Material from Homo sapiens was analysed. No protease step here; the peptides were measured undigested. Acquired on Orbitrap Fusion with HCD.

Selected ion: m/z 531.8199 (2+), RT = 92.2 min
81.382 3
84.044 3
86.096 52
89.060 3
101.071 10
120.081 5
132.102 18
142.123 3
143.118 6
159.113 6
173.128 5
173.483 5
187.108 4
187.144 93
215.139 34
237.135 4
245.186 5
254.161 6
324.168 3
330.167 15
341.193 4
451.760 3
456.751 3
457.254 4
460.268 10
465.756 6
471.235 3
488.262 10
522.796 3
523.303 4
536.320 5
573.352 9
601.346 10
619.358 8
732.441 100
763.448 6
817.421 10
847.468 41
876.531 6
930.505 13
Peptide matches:
* VSLNLRTFL 0.60
Neutral mass: 1061.625 Da
Ions assigned: 132.10 y1, 536.32 y4, 763.45 y6, 876.53 y7, 187.11 b2, 159.11 a2, 523.30 p-NH3++, 86.10 imm(L/I), 120.08 imm(F)
Likely co-fragmented peptide: TLDPRSFLL/2 at m/z 531.30, with 215.14 b2, 245.19 y2, 330.17 b3, 732.44 y6, 817.42 b7, 847.47 y7, 930.51 b8